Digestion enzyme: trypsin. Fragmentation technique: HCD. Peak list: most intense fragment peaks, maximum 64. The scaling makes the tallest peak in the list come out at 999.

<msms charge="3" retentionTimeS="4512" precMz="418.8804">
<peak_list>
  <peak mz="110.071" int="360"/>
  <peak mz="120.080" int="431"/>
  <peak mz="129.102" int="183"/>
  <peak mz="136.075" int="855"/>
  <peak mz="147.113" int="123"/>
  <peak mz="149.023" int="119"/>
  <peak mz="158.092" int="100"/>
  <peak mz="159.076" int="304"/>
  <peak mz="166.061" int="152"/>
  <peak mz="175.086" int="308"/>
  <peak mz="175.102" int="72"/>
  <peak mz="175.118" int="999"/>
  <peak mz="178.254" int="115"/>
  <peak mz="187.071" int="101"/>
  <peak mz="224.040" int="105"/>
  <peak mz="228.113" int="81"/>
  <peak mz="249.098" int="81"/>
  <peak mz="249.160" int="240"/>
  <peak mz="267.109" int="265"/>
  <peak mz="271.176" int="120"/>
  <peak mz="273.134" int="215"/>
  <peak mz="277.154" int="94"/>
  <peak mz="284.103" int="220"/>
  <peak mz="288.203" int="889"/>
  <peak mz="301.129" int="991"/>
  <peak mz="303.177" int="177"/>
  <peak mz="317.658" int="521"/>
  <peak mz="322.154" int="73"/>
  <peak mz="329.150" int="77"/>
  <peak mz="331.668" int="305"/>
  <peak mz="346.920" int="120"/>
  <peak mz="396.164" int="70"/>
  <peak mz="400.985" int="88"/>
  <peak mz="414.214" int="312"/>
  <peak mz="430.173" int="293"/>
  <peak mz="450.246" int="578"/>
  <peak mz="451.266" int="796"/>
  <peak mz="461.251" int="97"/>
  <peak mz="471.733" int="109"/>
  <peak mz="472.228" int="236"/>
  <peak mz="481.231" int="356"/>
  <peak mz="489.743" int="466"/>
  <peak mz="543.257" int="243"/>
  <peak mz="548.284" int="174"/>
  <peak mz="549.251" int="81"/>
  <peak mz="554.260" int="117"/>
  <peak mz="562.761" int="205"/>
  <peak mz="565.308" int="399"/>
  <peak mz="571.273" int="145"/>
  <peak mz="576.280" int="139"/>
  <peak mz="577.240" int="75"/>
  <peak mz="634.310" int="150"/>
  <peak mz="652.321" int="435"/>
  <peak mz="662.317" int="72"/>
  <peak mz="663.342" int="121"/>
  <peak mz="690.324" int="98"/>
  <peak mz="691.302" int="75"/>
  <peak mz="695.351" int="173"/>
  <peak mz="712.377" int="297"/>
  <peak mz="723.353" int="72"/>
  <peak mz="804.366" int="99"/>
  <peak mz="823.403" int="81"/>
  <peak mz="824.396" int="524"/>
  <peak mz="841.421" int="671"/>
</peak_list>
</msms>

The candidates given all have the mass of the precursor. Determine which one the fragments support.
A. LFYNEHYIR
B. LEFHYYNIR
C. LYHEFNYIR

Selected: C, LYHEFNYIR.

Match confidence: 99%
Peak identities:
110.071	immonium H
120.080	immonium F
136.075	immonium Y
158.092	y1-NH3
175.118	y1
249.098	int HE-H2O
249.160	a2
267.109	int HE
271.176	y2-NH3
273.134	int YH-CO
277.154	b2
288.203	y2
301.129	int YH
414.214	b3
430.173	int YHE
451.266	y3
481.231	y7-NH3^2
489.743	y7^2
543.257	b4
548.284	y4-NH3
562.761	y8-NH3^2
565.308	y4
571.273	y8^2
577.240	int YHEF
690.324	b5
695.351	y5-NH3
712.377	y5
804.366	b6
823.403	y6-H2O
824.396	y6-NH3
841.421	y6